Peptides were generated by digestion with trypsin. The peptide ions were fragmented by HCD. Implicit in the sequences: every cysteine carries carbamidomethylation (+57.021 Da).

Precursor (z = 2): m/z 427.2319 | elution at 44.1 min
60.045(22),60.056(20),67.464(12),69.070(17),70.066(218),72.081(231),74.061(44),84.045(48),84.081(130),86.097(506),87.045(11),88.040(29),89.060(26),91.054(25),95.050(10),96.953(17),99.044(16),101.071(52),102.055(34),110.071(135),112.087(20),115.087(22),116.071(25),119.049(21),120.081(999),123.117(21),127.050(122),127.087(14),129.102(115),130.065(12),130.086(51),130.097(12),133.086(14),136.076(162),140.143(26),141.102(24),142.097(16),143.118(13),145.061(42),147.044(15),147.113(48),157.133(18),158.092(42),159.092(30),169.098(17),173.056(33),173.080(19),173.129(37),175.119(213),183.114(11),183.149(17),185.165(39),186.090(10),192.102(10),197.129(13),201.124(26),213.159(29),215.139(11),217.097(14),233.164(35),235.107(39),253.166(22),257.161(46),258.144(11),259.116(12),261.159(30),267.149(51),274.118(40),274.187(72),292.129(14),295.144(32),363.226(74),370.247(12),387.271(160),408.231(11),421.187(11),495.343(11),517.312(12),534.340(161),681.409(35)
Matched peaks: 72.081 (immonium V), 86.097 (immonium L/I), 88.040 (immonium D), 112.087 (immonium R-NH3), 120.081 (immonium F), 145.061 (a2), 158.092 (y1-NH3), 173.056 (b2), 175.119 (y1), 185.165 (LV-CO internal), 213.159 (LV internal), 233.164 (FL-CO internal), 257.161 (y2-NH3), 261.159 (FL internal), 267.149 (FF-CO internal), 274.187 (y2), 292.129 (a3), 295.144 (FF internal), 370.247 (y3-NH3), 387.271 (y3), 408.231 (FFL internal), 517.312 (y4-NH3), 534.340 (y4), 681.409 (y5)
Plausible peptides:
* GDFFLVR - 95%
Modified residues: none | Formula: C41H60N10O10 | Error: -0.2 ppm | Intensity explained: 59% | Backbone bonds with an ion: 5 of 6 | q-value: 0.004 | Neutral mass: 852.449 Da | Residues whose order the peaks leave open: G1-D2